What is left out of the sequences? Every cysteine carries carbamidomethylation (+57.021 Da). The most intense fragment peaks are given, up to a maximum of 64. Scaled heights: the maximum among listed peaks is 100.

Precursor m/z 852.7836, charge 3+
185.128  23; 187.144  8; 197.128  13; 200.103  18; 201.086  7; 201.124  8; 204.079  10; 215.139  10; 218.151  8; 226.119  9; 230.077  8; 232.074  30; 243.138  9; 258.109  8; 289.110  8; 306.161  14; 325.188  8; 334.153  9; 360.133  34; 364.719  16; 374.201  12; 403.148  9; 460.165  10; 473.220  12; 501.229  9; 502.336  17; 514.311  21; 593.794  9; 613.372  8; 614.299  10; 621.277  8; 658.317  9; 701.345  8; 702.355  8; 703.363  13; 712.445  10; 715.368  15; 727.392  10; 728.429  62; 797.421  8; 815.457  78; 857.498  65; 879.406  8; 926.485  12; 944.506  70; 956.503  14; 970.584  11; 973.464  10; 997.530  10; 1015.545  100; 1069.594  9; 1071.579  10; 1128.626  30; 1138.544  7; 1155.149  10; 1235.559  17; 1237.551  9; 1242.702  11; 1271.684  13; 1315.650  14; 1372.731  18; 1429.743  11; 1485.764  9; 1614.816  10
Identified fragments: LA internal at 185.128, TL-CO internal at 187.144, TL-H2O internal at 197.128, AE internal at 201.086, a2+ at 204.079, TL internal at 215.139, b2+ at 232.074, b3+ at 360.133, y6++ at 364.719, b4+ at 473.220, KQDE internal at 501.229, y4+ at 502.336, b11++ at 593.794, y5-H2O+ at 613.372, b12++ at 658.317, y6+ at 728.429, y7+ at 815.457, b9-NH3+ at 926.485, y8+ at 944.506, y9-H2O+ at 997.530, y9+ at 1015.545, b10+ at 1071.579, y10+ at 1128.626, b12+ at 1315.650, y13+ at 1485.764
Top hit: ACQLGATLKQDELLAESPETLLR
Chance of being right: 99%
PTMs: only the fixed ones
Formula: C109H186N30O38S
Theoretical neutral mass: 2555.3265 Da
Precursor error: +1.0 ppm
Matched intensity: 56%
Observed mass: 2555.329 Da

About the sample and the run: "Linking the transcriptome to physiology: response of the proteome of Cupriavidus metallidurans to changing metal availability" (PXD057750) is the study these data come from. Species: Cupriavidus metallidurans CH34. Conditions of this sample: medium: Tris-buffered mineral salt medium with sodium gluconate. Digestion enzyme: trypsin. The spectra come from Orbitrap Exploris 480, and fragmentation was by HCD.